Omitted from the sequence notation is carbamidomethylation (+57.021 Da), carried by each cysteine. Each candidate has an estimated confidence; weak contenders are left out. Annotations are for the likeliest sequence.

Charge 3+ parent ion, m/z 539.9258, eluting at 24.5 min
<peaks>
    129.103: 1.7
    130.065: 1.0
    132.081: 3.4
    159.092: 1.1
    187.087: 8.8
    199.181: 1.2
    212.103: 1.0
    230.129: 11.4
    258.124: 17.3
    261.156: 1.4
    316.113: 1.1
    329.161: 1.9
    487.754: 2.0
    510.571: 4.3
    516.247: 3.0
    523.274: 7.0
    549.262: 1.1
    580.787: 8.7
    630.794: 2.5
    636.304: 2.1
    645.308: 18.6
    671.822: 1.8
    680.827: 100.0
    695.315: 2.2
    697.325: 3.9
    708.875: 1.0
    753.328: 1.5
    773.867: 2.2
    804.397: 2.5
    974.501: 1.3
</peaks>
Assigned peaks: y3 (261.156); y8 (804.397); y10 (974.501); y10^2 (487.754); y11^2 (523.274); y12^2 (580.787); y13^2 (645.308); y14^2 (680.827); y15^2 (773.867); y15^3 (516.247); b2 (258.124); b3 (329.161); y1-H2O (129.103); y4-NH3^2 (187.087); y13-H2O^2 (636.304); y14-H2O^2 (671.822); a2 (230.129); int. AED (316.113); immonium W (159.092)
Peptide candidates:
1. AWAEDAGLGSRNEGGK (prob. 0.99)
Intensity explained: 89%; Cleavages seen: 8 of 15

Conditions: Recorded for this sample: run type: standard. The technique used to fragment the peptides was HCD. Sample: chemically synthesised peptides.